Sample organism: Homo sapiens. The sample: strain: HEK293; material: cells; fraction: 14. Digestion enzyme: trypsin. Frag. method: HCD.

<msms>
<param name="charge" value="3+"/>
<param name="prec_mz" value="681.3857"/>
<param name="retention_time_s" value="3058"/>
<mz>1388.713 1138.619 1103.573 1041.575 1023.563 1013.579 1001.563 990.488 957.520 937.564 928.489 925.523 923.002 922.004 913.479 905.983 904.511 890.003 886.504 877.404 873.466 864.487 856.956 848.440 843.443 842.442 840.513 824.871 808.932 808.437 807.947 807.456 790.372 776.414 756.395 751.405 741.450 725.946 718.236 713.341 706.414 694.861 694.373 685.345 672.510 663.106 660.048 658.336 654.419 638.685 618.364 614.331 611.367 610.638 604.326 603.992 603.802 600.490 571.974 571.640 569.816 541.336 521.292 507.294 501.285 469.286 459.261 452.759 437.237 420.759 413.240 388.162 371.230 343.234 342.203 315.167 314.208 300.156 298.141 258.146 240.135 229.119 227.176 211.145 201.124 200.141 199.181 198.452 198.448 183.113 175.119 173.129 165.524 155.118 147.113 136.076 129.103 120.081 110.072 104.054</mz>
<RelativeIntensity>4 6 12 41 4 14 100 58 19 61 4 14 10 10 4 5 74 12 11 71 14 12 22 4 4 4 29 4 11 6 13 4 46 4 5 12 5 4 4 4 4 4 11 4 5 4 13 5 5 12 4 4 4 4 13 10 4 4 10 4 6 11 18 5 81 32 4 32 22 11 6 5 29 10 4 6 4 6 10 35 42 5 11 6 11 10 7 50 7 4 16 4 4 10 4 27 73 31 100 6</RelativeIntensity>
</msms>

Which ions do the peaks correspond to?
immonium M 104.054, immonium H 110.072, immonium F 120.081, y1-18 129.103, immonium Y 136.076, y1 147.113, int. LS-28 173.129, b2-17 183.113, int. LI-28 199.181, b2 200.141, int. LS 201.124, int. PI 211.145, int. LI 227.176, int. DL 229.119, b3-17 298.141, int. ADL 300.156, int. ILS 314.208, b3 315.167, int. DLI 342.203, b7^2 371.230, int. SYH 388.162, int. ADLI 413.240, b8^2 452.759, y8-64^2 469.286, y8^2 501.285, b9^2 521.292, b5 541.336, b10^2 569.816, int. PPIFR 611.367, y16^3 638.685, b6 654.419, p-64^3 660.048, y5 694.373, y11^2 694.861, b7 741.450, y12^2 751.405, y6 807.456, y13^2 807.947, y7-64 840.513, y14^2 864.487, b8-18 886.504, y15-64^2 890.003, b8 904.511, y15^2 922.004, y16-64^2 925.523, y8-64 937.564, y16^2 957.520, y8 1001.563, a9 1013.579, b9-18 1023.563, b9 1041.575, b10 1138.619, y11 1388.713

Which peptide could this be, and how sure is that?
KADLILSYHPPIFRPM[+15.9949]K
Estimated probability: 0.99